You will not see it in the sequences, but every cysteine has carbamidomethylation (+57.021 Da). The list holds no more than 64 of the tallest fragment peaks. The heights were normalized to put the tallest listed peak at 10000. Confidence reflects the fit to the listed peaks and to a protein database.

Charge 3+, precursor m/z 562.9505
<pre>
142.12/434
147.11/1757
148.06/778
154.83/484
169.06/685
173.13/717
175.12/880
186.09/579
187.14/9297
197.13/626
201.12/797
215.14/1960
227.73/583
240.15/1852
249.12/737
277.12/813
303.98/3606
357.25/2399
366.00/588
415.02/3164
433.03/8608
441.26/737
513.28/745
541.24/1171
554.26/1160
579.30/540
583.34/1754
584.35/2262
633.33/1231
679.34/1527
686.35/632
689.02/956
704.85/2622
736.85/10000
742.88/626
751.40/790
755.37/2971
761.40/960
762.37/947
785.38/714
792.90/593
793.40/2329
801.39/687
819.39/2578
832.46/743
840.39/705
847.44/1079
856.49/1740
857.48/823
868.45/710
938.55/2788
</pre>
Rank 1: TLDRPGDLGEM[+15.9949]EPLK - firm, 99%
Modified residues: oxidation on M11
Chemical formula: C71H119N19O26S
Calculated mass: 1685.8294 Da
Error: +0.1 ppm
Share of listed intensity explained: 48%
Bonds covered: 9 of 14
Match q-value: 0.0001
Protein match: Catenin delta 1 (CTNND1, A0ABI0NUK1)
Protein positions: 910-924
Observed mass: 1685.830 Da
Identified fragments:
<pre>
142.12/434 = unknown
147.11/1757 = y1
148.06/778 = unknown
154.83/484 = unknown
169.06/685 = unknown
173.13/717 = unknown
175.12/880 = unknown
186.09/579 = unknown
187.14/9297 = a2
197.13/626 = b2-H2O
201.12/797 = unknown
215.14/1960 = b2
227.73/583 = unknown
240.15/1852 = unknown
249.12/737 = unknown
277.12/813 = unknown
303.98/3606 = unknown
357.25/2399 = y3
366.00/588 = unknown
415.02/3164 = unknown
433.03/8608 = unknown
441.26/737 = unknown
513.28/745 = unknown
541.24/1171 = unknown
554.26/1160 = unknown
579.30/540 = unknown
583.34/1754 = unknown
584.35/2262 = unknown
633.33/1231 = y5
679.34/1527 = y12++
686.35/632 = unknown
689.02/956 = unknown
704.85/2622 = y13-CH4SO++
736.85/10000 = y13++
742.88/626 = unknown
751.40/790 = unknown
755.37/2971 = b7
761.40/960 = y14-CH4SO++
762.37/947 = y6
785.38/714 = unknown
792.90/593 = unknown
793.40/2329 = y14++
801.39/687 = y7-H2O
819.39/2578 = y7
832.46/743 = unknown
840.39/705 = unknown
847.44/1079 = unknown
856.49/1740 = unknown
857.48/823 = unknown
868.45/710 = b8
938.55/2788 = unknown
</pre>

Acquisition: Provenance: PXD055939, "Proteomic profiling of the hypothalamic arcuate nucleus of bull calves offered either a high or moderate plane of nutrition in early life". The sample is from Bos taurus. Sample conditions: material: hypothalamic arcuate nucleus. Protease for the digest: trypsin. Measured on Q Exactive HF (HCD).